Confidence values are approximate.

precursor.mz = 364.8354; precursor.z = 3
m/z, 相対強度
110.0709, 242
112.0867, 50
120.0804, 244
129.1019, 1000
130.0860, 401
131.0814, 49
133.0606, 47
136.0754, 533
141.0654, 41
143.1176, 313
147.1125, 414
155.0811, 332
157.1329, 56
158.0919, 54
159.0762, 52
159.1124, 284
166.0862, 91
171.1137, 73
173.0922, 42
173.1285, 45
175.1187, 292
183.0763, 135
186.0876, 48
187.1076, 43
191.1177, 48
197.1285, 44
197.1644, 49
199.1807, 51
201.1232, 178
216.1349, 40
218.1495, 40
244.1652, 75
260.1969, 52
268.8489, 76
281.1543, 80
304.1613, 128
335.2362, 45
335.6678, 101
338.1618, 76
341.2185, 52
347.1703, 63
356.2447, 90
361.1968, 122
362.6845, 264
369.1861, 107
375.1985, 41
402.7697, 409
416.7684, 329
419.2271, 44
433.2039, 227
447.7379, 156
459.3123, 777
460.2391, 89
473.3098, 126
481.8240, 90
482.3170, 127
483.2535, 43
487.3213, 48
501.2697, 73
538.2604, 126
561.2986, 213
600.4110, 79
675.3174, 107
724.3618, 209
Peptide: TGGAMHYAER (90%)
Modifications: none | Formula: C45H69N15O15S | Theoretical neutral mass: 1091.4818 Da | Mass error: +2.3 ppm | Measured neutral mass: 1091.484 Da | Specificity: one end was not made by the enzyme | Order not fixed by the main ion series: T1-G2, G3-M5
Identified fragments:
175.12	y1
304.16	y2
375.20	y3
538.26	y4
675.32	y5
338.16	y5^2
159.08	b2
158.09	y1-17
141.07	b2-18
131.08	a2
110.07	Imm-H
112.09	Imm-R-17
136.08	Imm-Y

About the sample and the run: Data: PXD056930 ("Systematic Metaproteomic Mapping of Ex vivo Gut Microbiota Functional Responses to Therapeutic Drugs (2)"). The study tests how 312 therapeutic compounds affect the metaproteomes of six ex vivo cultured human gut microbiota, looking at functional redundancy and antimicrobial resistance proteins. This deposit holds two label-free runs from the drug-screen plates. The peptides result from digestion with trypsin. For these measurements the instrument was Orbitrap Exploris 480 and fragmentation was done by HCD.